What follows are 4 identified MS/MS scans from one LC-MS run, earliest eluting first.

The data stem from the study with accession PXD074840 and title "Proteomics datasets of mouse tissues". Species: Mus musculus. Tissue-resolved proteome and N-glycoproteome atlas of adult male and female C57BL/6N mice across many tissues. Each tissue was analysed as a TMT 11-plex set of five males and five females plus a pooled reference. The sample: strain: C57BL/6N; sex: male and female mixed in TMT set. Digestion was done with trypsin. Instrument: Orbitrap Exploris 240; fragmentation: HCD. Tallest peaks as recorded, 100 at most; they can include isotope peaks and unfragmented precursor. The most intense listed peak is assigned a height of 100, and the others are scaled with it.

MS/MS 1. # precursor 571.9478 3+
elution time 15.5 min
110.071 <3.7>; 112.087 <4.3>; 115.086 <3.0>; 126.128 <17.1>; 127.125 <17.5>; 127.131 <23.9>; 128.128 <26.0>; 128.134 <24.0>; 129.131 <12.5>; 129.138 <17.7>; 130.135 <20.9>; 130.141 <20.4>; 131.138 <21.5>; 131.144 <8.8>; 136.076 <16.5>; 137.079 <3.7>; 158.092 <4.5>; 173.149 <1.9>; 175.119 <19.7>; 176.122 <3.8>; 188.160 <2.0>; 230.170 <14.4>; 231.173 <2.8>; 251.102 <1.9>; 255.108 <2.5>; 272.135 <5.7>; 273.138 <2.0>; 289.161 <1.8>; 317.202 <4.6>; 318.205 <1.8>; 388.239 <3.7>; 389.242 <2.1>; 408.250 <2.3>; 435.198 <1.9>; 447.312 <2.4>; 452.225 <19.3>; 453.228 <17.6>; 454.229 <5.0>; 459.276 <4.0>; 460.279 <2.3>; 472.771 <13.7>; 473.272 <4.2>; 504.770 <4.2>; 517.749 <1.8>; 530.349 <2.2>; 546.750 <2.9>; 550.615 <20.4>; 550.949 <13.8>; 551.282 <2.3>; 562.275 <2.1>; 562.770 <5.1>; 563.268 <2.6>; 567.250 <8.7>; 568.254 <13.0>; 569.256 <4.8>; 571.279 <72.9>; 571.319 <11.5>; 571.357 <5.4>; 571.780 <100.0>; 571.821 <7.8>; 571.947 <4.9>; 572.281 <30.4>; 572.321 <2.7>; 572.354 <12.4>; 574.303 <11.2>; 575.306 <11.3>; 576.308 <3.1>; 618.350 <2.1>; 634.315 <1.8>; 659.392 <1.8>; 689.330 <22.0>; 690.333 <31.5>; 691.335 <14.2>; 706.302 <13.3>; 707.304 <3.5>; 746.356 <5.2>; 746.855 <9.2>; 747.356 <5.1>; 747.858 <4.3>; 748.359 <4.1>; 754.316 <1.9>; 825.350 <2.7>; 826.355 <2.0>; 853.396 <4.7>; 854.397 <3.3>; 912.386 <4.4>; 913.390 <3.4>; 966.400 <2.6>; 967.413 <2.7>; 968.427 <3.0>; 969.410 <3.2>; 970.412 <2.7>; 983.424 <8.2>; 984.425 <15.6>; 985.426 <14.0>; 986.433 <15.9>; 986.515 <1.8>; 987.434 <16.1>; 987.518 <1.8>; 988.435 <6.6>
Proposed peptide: (+229.16)-GC(+57.02)SGDEREM(+15.99)AK(+229.16) (prob. 90%)
Peak labels: 447.312 y_2 | 504.770 y_6^2 | 634.315 y_9^2 | 706.302 b_5 | 530.349 y_3-64 | 289.161 y_3-17^2 | 659.392 y_4-64 | 472.771 y_6-64^2 | 550.615 parent-64^3 | 571.947 parent^3 | 112.087 Imm-R-17 | 230.170 whole tag | 126.128 reporter | 127.125 reporter | 127.131 reporter | 128.128 reporter | 128.134 reporter | 129.131 reporter | 129.138 reporter | 130.135 reporter | 130.141 reporter | 131.138 reporter | 131.144 reporter | 231.173 whole tag 13C | 473.272 y_6-64^2 13C | 550.949 parent-64^3 13C | 551.282 parent-64^3 13C2 | 707.304 b_5 13C

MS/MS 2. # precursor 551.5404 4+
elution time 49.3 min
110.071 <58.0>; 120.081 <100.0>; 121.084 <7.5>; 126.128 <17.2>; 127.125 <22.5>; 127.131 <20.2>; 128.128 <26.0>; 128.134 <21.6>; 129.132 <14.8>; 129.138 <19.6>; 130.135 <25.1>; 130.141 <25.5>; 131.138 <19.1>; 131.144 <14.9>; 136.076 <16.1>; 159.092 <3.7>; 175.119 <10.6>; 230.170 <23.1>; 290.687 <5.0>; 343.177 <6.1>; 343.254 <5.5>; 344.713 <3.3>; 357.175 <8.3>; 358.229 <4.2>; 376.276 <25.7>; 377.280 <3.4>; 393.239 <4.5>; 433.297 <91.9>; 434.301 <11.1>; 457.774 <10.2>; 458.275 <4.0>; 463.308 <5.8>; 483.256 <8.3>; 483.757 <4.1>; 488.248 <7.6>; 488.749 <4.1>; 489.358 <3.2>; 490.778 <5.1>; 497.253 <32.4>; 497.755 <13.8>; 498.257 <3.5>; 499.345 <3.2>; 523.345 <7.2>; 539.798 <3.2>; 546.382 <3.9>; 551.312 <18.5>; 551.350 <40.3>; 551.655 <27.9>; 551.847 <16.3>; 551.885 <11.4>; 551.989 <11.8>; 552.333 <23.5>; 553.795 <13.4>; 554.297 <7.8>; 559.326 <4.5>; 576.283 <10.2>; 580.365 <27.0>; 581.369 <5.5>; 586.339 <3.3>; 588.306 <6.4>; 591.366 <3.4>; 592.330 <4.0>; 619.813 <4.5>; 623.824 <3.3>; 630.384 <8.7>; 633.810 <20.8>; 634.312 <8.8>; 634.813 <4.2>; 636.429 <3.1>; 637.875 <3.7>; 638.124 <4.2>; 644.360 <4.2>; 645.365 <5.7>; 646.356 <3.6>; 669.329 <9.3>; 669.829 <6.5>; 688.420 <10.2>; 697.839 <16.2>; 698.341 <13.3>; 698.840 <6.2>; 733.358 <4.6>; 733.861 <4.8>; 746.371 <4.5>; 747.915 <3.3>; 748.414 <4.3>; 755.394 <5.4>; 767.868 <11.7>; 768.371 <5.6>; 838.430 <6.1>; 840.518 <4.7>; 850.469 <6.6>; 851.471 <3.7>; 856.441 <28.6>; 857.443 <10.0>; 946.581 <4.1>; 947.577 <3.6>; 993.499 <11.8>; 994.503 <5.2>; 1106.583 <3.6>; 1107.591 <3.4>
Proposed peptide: (+229.16)-QFSYTHIC(+57.02)AGASAFGK(+229.16) (prob. 99%)
Peak labels: 376.276 y_1 | 433.297 y_2 | 580.365 y_3 | 290.687 y_3^2 | 358.229 b_1 | 592.330 b_3 | 755.394 b_4 | 856.441 b_5 | 993.499 b_6 | 497.253 b_6^2 | 1106.583 b_7 | 553.795 b_7^2 | 633.810 b_8^2 | 669.329 b_9^2 | 697.839 b_10^2 | 733.358 b_11^2 | 838.430 b_5-18 | 488.248 b_6-18^2 | 767.868 b_12-18^2 | 110.071 Imm-H | 120.081 Imm-F | 136.076 Imm-Y | 230.170 whole tag | 126.128 reporter | 127.125 reporter | 127.131 reporter | 128.128 reporter | 128.134 reporter | 129.132 reporter | 129.138 reporter | 130.135 reporter | 130.141 reporter | 131.138 reporter | 131.144 reporter | 121.084 Imm-F 13C | 377.280 y_1 13C | 434.301 y_2 13C | 488.749 b_6-18^2 13C | 497.755 b_6^2 13C | 498.257 b_6^2 13C2 | 554.297 b_7^2 13C | 581.369 y_3 13C | 634.312 b_8^2 13C | 634.813 b_8^2 13C2 | 669.829 b_9^2 13C | 698.341 b_10^2 13C | 698.840 b_10^2 13C2 | 733.861 b_11^2 13C | 768.371 b_12-18^2 13C | 857.443 b_5 13C | 994.503 b_6 13C | 1107.591 b_7 13C

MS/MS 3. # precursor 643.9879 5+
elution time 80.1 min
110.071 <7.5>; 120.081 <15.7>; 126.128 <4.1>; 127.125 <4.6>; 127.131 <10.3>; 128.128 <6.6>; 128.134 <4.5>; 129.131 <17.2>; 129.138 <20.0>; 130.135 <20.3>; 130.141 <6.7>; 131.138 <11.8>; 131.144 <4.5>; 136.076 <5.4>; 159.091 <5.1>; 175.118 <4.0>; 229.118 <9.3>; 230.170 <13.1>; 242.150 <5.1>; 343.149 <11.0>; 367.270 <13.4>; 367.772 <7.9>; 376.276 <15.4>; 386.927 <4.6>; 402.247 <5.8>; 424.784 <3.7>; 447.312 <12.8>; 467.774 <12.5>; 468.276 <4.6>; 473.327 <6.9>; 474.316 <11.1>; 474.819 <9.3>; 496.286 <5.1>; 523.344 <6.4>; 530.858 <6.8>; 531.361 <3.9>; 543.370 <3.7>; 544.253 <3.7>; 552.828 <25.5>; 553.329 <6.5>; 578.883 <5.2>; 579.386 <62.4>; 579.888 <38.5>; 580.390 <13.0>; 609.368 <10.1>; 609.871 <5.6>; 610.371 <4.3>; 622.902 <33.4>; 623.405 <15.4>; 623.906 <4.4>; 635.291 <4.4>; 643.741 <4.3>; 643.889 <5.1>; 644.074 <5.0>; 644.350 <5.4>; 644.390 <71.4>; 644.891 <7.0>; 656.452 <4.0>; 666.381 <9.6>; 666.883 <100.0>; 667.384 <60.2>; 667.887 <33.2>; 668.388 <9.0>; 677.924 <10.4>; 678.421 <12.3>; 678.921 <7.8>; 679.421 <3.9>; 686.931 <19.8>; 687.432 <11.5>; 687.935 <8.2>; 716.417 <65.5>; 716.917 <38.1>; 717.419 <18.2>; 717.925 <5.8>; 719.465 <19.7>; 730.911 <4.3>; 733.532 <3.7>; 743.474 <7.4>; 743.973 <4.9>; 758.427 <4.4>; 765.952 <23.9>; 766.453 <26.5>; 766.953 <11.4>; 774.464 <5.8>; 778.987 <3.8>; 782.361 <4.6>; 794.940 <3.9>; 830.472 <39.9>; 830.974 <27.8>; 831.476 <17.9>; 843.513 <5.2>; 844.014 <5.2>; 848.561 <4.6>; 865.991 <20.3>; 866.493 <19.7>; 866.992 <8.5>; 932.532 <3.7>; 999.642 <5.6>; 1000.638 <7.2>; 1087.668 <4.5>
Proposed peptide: (+229.16)-MTK(+229.16)DGLLDVVEALQSPLVDK(+229.16)K(+229.16) (prob. 99%)
Peak labels: 376.276 y_1 | 733.532 y_2 | 367.270 y_2^2 | 848.561 y_3 | 424.784 y_3^2 | 474.316 y_4^2 | 530.858 y_5^2 | 579.386 y_6^2 | 622.902 y_7^2 | 686.931 y_8^2 | 743.474 y_9^2 | 778.987 y_10^2 | 843.513 y_11^2 | 467.774 b_4^2 | 496.286 b_5^2 | 552.828 b_6^2 | 609.368 b_7^2 | 666.883 b_8^2 | 716.417 b_9^2 | 765.952 b_10^2 | 830.472 b_11^2 | 865.991 b_12^2 | 677.924 y_8-18^2 | 678.421 y_8-17^2 | 229.118 int LD | 242.150 int LQ | 230.170 whole tag | 126.128 reporter | 127.125 reporter | 127.131 reporter | 128.128 reporter | 128.134 reporter | 129.131 reporter | 129.138 reporter | 130.135 reporter | 130.141 reporter | 131.138 reporter | 131.144 reporter | 367.772 y_2^2 13C | 468.276 b_4^2 13C | 474.819 y_4^2 13C | 531.361 y_5^2 13C | 553.329 b_6^2 13C | 579.888 y_6^2 13C | 580.390 y_6^2 13C2 | 609.871 b_7^2 13C | 610.371 b_7^2 13C2 | 623.405 y_7^2 13C | 623.906 y_7^2 13C2 | 667.384 b_8^2 13C | 667.887 b_8^2 13C2 | 668.388 b_8^2 13C3 | 678.921 y_8-17^2 13C | 679.421 y_8-17^2 13C2 | 687.432 y_8^2 13C | 687.935 y_8^2 13C2 | 716.917 b_9^2 13C | 717.419 b_9^2 13C2 | 717.925 b_9^2 13C3 | 743.973 y_9^2 13C | 766.453 b_10^2 13C | 766.953 b_10^2 13C2 | 830.974 b_11^2 13C | 831.476 b_11^2 13C2 | 844.014 y_11^2 13C | 866.493 b_12^2 13C | 866.992 b_12^2 13C2

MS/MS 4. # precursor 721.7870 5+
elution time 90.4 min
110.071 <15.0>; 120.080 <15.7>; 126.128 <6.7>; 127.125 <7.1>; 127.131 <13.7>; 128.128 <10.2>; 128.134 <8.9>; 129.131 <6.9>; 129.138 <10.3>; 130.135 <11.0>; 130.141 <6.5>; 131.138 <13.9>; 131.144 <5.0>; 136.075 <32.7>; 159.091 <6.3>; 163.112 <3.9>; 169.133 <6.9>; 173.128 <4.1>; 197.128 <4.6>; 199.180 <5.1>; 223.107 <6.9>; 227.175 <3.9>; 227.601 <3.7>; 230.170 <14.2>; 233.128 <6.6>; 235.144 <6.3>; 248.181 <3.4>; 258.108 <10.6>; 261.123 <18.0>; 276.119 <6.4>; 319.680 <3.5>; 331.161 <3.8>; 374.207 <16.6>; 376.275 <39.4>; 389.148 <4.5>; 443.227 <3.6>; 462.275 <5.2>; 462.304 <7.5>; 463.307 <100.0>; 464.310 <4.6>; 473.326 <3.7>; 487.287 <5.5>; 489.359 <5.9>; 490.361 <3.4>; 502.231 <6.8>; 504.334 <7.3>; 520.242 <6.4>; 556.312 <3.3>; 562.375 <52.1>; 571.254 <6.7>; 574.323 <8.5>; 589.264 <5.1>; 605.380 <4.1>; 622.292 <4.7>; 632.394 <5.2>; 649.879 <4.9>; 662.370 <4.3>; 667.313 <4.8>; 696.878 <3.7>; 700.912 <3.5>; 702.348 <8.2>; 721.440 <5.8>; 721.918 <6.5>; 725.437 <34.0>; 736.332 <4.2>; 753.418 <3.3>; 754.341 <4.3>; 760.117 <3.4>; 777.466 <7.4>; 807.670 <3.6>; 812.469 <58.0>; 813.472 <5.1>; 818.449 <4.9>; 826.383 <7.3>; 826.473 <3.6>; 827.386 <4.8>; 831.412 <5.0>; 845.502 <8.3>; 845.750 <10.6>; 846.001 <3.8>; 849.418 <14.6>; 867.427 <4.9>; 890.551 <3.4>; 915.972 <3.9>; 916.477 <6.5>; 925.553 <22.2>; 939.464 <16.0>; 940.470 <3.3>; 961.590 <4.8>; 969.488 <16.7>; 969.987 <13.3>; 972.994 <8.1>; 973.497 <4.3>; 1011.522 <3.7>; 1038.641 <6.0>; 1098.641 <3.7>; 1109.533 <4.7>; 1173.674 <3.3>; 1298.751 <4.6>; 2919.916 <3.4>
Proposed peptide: (+229.16)-FDGILGMGYPHISVNNVLPVFDNLMQQK(+229.16) (prob. 90%)
Peak labels: 376.275 y_1 | 504.334 y_2 | 632.394 y_3 | 662.370 b_4 | 915.972 b_15^2 | 972.994 b_16^2 | 110.071 Imm-H | 120.080 Imm-F | 136.075 Imm-Y | 230.170 whole tag | 126.128 reporter | 127.125 reporter | 127.131 reporter | 128.128 reporter | 128.134 reporter | 129.131 reporter | 129.138 reporter | 130.135 reporter | 130.141 reporter | 131.138 reporter | 131.144 reporter | 916.477 b_15^2 13C | 973.497 b_16^2 13C